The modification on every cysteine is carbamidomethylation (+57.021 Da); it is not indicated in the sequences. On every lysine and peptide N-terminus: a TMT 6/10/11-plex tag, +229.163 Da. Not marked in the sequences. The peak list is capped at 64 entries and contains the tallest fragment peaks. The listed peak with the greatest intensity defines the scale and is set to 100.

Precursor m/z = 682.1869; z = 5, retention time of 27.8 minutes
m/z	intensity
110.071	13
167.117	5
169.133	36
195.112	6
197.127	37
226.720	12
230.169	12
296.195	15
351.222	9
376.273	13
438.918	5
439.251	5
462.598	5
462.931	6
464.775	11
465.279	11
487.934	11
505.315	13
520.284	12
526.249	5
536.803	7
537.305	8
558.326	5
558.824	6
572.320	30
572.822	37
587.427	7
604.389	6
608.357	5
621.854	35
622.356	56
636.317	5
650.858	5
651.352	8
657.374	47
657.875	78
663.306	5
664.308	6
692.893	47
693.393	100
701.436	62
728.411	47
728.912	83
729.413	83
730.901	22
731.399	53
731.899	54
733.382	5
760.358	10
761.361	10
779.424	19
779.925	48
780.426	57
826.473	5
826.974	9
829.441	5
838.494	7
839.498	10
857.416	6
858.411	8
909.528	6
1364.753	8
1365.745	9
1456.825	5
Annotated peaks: imm. H at 110.071, tag ion at 230.169, internal PVV at 296.195, y4^2 at 351.222, y1 at 376.273, b4^2 at 464.775, b4^2 isotope at 465.279, y2 at 505.315, internal PVEEA at 526.249, b6^2 at 536.803, b6^2 isotope at 537.305, b7^2 at 572.320, b7^2 isotope at 572.822, b1 at 587.427, y3 at 604.389, b8^2 at 621.854, b9^2 at 657.374, internal PVEEAH at 663.306, b10^2 at 692.893, y4 at 701.436, b11^2 at 728.411, y11^2 at 730.901, y12^2 at 779.424, b13^2 at 826.473, b13^2 isotope at 826.974, y5 at 838.494, y6 at 909.528
Best candidate: KPEDGSAVAAAPVVVPPPVEEAHPVEK (prob. 0.99)
PTMs: only the fixed ones; Chemical formula: C146[13C]12H255N34[15N]3O45; Monoisotopic mass: 3405.9116 Da; Share of listed intensity explained: 37%

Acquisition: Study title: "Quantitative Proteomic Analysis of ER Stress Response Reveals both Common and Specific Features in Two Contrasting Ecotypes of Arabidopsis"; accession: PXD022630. Source species: Arabidopsis thaliana. Sample details: material: whole seedlings. Protease for the digest: trypsin. Fragmentation: HCD; instrument: Q Exactive.